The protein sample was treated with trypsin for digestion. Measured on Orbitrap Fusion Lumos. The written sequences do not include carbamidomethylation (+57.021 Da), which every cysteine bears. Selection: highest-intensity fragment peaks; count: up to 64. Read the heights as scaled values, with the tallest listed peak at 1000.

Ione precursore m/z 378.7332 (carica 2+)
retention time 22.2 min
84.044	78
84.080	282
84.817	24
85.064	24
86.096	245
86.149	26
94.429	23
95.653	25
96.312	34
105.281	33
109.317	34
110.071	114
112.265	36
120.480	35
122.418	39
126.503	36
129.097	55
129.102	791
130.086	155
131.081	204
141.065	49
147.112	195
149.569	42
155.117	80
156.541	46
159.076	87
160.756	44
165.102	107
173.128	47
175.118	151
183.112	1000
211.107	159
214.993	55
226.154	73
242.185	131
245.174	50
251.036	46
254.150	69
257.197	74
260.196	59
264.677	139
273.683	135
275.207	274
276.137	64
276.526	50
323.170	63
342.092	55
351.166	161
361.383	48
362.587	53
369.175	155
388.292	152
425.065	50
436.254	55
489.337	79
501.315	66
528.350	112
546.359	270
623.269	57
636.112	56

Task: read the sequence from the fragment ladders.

Precursor neutral mass is 755.452 Da (m/z 378.7332, charge state 2+).

y ions read from the C-terminal end; the starting point is water plus a proton (19.018):
y1 147.112: +128.094 = K
y2 275.207: +128.095 = K
y3 388.292: +113.085 = L/I
y4 489.337: +101.045 = T
y5 546.359: +57.022 = G
The gap from the last y ion to the whole peptide (MH+) is 210.10, which corresponds to an unassigned stretch

Starting from a proton (1.007), the b series reads from the N-terminus:
b(n) 211.107: +210.100 = an unassigned stretch
b(n) 369.175: +158.068 = a gap that could be A + S, or G + T
Last b ion to MH+ minus water: 369.27 = an unassigned stretch

What the steps support is [210.100 Da]GTLKK; they leave the rest open. L is written for L/I.

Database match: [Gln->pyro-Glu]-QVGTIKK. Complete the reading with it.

Gap 210.100 -> [Gln->pyro-Glu]-QV (210.100)
Calculated mass 755.454 Da; observed 755.452 Da.

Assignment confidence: 99%
Annotated peaks: 147.112 (y1) | 275.207 (y2) | 388.292 (y3) | 489.337 (y4) | 245.174 (y4²⁺) | 546.359 (y5) | 273.683 (y5²⁺) | 211.107 (b2) | 369.175 (b4) | 129.102 (y1-H2O) | 130.086 (y1-NH3) | 257.197 (y2-H2O) | 528.350 (y5-H2O) | 264.677 (y5-H2O²⁺) | 351.166 (b4-H2O) | 84.044 (a1) | 183.112 (a2) | 131.081 (internal GT-CO) | 141.065 (internal GT-H2O) | 159.076 (internal GT) | 242.185 (internal IK) | 84.080 (immonium K-NH3) | 86.096 (immonium L/I)